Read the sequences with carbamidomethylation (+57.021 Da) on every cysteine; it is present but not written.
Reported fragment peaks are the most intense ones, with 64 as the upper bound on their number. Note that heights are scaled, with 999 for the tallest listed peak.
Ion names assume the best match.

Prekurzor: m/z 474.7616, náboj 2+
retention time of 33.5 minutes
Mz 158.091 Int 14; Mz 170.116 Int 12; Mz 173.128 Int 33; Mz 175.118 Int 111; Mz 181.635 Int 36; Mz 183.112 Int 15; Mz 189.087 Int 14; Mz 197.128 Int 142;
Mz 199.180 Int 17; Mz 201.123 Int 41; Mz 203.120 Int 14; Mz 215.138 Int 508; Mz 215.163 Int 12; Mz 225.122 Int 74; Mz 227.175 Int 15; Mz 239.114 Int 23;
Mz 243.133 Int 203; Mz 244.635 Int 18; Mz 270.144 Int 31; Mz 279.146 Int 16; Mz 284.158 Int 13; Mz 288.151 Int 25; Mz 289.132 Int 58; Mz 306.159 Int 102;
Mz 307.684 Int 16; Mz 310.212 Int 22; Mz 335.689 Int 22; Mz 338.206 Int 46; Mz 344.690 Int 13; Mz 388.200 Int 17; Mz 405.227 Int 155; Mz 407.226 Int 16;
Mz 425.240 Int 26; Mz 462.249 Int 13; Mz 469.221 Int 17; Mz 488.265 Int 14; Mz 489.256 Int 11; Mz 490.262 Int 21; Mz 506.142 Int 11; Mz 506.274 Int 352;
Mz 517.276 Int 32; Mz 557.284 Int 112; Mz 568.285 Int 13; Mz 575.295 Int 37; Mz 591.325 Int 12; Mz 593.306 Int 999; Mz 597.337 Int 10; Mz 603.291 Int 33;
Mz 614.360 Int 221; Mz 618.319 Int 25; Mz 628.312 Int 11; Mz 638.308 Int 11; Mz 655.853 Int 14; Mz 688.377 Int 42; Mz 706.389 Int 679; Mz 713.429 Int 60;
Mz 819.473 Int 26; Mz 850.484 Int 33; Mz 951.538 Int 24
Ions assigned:
y1 +R 175.118
y2 +M 306.159
y3 +V 405.227
y4 +T 506.274
y5 +S 593.306
y6 +L 706.389
y7 +L 819.473
b2 +EL 243.133
y1-17 158.091
y2-17 289.132
y3-17 388.200
y4-18 488.265
y4-18^2 244.635
y5-18 575.295
y5-18^2 288.151
y6-18 688.377
y6-18^2 344.690
b2-18 225.122
b3-18 338.206
b4-18 425.240
a2 215.138
int(LS-28) 173.128
int(LS-18) 183.112
int(ST) 189.087
int(LL-28) 199.180
int(LS) 201.123
int(LL) 227.175
Peptide matches:
  ELLSTVMR (0.99)
Modifications: none
Molecular formula: C40H73N11O13S
Theoretical neutral mass: 947.5110 Da
Precursor error: -2.5 ppm
Intensity explained: 78%
Organism: Saccharomyces cerevisiae

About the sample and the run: Species of origin: Saccharomyces cerevisiae. Conditions of this sample: strain: BY4741; material: isolated vacuoles; genotype: vps35 deletion; time: stationary phase. For digestion, trypsin was used. The fragmentation method was HCD, and the measurements were made on Orbitrap Eclipse.